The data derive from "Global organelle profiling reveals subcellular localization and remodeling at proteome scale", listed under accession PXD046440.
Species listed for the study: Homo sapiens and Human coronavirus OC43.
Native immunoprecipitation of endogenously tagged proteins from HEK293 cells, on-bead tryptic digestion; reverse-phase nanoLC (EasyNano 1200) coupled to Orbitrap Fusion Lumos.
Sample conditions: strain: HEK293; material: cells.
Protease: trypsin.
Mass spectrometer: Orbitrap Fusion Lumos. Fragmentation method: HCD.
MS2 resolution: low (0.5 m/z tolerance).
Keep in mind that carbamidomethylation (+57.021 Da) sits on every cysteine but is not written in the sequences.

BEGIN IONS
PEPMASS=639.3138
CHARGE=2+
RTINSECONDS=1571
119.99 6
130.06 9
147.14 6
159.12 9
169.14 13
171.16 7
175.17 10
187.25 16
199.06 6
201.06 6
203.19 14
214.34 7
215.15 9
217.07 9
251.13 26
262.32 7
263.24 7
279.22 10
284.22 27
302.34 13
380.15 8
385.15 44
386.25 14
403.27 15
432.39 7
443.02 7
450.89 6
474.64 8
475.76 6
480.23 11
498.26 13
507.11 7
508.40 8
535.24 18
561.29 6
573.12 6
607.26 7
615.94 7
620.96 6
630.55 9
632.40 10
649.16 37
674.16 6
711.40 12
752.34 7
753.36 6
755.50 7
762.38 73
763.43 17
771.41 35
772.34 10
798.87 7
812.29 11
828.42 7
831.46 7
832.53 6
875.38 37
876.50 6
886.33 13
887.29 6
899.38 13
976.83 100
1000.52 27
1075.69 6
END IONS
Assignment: DSVTILNSGEDK
Match confidence: very strong
PTMs: none
Molecular formula: C52H88N14O23
Monoisotopic mass: 1276.6147 Da
Mass error: -1.3 ppm
Explained intensity: 53%
Bonds covered: 8 of 11
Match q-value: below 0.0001
Observed mass: 1276.613 Da
Peak labels: 976.83 = y9, 762.38 = y7, 385.15 = b4-H2O, 649.16 = y6, 875.38 = y8, 284.22 = b3-H2O, 535.24 = y5, 763.43 = y7 13C, 403.27 = b4, 386.25 = b4-H2O 13C, 203.19 = b2, 498.26 = b5-H2O, 302.34 = b3, 175.17 = a2, 630.55 = prec-H2O 2+, 130.06 = y1-NH3, 262.32 = y2, 147.14 = y1, 876.50 = y8 13C, 1075.69 = y10